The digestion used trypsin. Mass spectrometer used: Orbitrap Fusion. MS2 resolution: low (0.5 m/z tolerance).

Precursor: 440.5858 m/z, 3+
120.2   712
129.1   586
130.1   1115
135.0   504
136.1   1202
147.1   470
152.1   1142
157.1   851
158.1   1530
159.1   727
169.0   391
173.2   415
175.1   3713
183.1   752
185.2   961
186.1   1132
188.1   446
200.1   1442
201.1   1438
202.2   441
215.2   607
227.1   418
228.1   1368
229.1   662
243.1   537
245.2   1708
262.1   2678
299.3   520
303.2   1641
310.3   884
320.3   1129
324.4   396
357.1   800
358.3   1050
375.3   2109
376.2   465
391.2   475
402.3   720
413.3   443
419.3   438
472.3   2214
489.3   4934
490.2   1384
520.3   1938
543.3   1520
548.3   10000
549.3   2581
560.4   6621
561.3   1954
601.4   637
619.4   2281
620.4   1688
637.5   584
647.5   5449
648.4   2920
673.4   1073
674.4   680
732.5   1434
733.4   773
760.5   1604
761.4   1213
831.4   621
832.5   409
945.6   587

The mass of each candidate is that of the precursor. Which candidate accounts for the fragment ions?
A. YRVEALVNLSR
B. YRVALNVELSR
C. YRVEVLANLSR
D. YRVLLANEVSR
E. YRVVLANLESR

C. Count of matched b and y ions: 14 for A, 9 for B, 16 for C, 7 for D and 5 for E.

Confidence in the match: 99%
Assignments: 136.1 imm(Y), 157.1 y1-H2O, 158.1 y1-NH3, 175.1 y1, 245.2 y2-NH3 or y4++, 262.1 y2, 303.2 b2-NH3, 320.3 b2, 324.4 b5++, 358.3 y3-NH3, 375.3 y3, 376.2 y3 isotope, 391.2 a3, 402.3 b3-NH3, 419.3 b3, 472.3 y4-NH3, 489.3 y4, 490.2 y4 isotope, 520.3 a4, 543.3 y5-NH3, 548.3 b4, 549.3 b4 isotope, 560.4 y5, 561.3 y5 isotope, 647.5 b5, 648.4 b5 isotope, 673.4 y6, 760.5 b6, 831.4 b7, 832.5 b7 isotope, 945.6 b8